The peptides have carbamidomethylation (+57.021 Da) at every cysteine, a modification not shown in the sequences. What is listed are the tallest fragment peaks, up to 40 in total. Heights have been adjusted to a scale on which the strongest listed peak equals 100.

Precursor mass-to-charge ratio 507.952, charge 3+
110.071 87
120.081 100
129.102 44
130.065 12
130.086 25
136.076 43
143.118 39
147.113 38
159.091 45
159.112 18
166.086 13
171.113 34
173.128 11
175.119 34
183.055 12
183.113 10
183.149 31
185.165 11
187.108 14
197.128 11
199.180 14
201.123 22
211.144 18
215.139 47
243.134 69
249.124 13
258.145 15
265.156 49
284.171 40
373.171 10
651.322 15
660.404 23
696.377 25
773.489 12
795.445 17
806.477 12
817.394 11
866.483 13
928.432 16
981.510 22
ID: IGLSGLDAVNNAIHK
Confidence in the match: 99%
Alternatives: -
PTMs: none
Monoisotopic mass: 1520.8311 Da
Explained intensity: 37%
Bond coverage: 7 of 14
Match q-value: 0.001
Measured neutral mass: 1520.834 Da
Order taken from the database: I1-G2, L3-L6, N10-I13
Peak identities: 110.071 [immonium H], 129.102 [y1-H2O], 130.086 [y1-NH3], 143.118 [a2], 147.113 [y1], 171.113 [b2], 258.145 [internal GLS], 284.171 [y2], 373.171 [internal SGLD], 696.377 [y6], 795.445 [y7], 866.483 [y8], 981.510 [y9]

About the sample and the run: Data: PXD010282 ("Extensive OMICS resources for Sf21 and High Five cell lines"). Organisms in this study: Spodoptera frugiperda and Trichoplusia ni. Sample conditions: strain: Sf21; material: cells; extract: tryptic peptides, high pH reversed-phase prefractionated; method: MaxQuant Andromeda peak list, HCD FTMS. Digest: trypsin. Fragment m/z values are singly charged equivalents where a charge could be assigned, and as recorded otherwise.